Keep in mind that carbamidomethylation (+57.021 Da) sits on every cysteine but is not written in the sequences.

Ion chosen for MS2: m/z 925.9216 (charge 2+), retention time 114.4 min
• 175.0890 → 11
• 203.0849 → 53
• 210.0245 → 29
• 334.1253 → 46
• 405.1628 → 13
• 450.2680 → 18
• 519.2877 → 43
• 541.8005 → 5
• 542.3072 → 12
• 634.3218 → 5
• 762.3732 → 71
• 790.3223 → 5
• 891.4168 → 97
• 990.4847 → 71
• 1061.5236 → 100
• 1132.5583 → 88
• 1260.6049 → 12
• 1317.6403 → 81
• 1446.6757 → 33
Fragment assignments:
519.2877  y5
634.3218  y6 +D
762.3732  y8 +GA
891.4168  y9 +E
990.4847  y10 +V
1061.5236  y11 +A
1132.5583  y12 +A
1317.6403  y14 +GQ
1446.6757  y15 +E
203.0849  b2 +AM
334.1253  b3 +M
405.1628  b4 +A
790.3223  b8
175.0890  a2
Candidate peptides: {"AMMAEGQAAVEGADGSSLR": "near certain"}
Modified residues: none
Calculated monoisotopic mass: 1849.8298 Da
Matched intensity: 90%
Cleavages seen: 11 of 18
Protein: Acetyl-coenzyme A synthetase 1 (acsA1, Q88EH6)
Location: 363-381
Protein's organism: Pseudomonas putida
Neutral mass: 1849.829 Da
Residues the ladder does not order: A1-M2, G6-Q7, G12-A13, G15-R19

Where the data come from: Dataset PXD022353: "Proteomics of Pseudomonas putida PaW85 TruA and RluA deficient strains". The specimen is from Pseudomonas putida KT2440. The sample: strain: PaW85 (KT2440 isogenic); material: whole cells; genotype: truA deletion; medium: M9 glucose + casamino acids; time: mid-log phase. Digestion protease: trypsin. Run on LTQ Orbitrap XL.